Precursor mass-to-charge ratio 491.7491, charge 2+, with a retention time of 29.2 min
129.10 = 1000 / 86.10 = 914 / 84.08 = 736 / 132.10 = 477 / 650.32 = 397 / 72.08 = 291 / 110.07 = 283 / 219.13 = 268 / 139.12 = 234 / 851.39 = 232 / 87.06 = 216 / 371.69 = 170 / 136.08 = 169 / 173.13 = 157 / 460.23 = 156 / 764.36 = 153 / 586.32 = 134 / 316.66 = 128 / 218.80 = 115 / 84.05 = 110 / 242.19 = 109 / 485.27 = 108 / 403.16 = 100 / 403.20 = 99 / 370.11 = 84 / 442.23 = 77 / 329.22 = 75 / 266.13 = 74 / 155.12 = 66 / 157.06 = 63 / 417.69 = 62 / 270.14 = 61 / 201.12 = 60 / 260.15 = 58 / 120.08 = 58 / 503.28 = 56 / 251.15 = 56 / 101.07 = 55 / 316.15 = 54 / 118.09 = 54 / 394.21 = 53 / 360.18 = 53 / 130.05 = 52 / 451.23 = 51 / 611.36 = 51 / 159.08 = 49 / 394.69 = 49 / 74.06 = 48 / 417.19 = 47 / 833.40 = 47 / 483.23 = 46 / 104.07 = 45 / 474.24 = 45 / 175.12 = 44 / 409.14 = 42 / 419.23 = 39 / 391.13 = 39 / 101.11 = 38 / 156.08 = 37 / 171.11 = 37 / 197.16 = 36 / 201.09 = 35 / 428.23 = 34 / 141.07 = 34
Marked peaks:
mz,ion
132.10,y1
219.13,y2
242.19,b2
329.22,b3
503.28,b5
650.32,b6
764.36,b7
851.39,b8
201.12,y2-H2O
316.15,y3-NH3
485.27,b5-H2O
586.32,b6-CH4SO
316.66,b6-H2O^2+
417.19,b8-H2O^2+
101.11,a1
483.23,precursor-NH3^2+
409.14,internal SSSM[+15.9949]
84.08,immonium K-NH3
86.10,immonium L/I
87.06,immonium N
Suggested sequence: KLSSSM[+15.9949]NSI - 99%
Chemical formula: C39H71N11O16S; Calculated mass: 981.4801 Da; Cleavages seen: 6 of 8; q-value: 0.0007; Organism: Homo sapiens; Measured neutral mass: 981.484 Da

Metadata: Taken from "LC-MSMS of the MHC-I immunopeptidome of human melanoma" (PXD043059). The sample comes from Homo sapiens. Sample details: extract: MHC class I immunoprecipitated peptides. No protease digestion was performed before the peptides were measured. Instrument: orbitrap.